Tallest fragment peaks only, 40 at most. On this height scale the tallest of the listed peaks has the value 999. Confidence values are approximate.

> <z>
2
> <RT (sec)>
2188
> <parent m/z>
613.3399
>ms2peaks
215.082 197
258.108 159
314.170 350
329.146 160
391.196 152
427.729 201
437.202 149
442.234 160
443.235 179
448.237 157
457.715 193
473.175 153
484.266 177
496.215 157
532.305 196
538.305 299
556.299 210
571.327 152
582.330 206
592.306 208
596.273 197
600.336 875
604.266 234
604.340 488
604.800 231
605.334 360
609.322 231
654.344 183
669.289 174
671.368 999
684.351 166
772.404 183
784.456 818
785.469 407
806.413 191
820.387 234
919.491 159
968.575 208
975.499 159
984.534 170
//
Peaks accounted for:
m/z 600.336: y5
m/z 671.368: y6 +A
m/z 784.456: y7 +I
m/z 968.575: y9 +AL
m/z 258.108: b2 +QE
m/z 329.146: b3 +A
m/z 442.234: b4 +L
m/z 582.330: y5-18
m/z 654.344: y6-17
m/z 609.322: b6-17
m/z 604.340: p-18^2+
m/z 314.170: EAL internal
Leading candidate: QEALIAPIQDK [99%]
Monoisotopic mass: 1224.6714 Da
Error: -5.0 ppm
Intensity explained: 46%
Backbone bonds with an ion: 5 of 10
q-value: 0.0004
Precursor neutral mass: 1224.665 Da
Residues whose order the peaks leave open: Q1-E2, P7-K11

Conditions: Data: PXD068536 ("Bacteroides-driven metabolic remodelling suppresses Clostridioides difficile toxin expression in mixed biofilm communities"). The sample originates from Phocaeicola dorei CL02T00C15. Sample details: strain: CL02T00C15; medium: SAB+ broth. Protein digestion was performed with trypsin. Acquisition instrument: timsTOF Pro.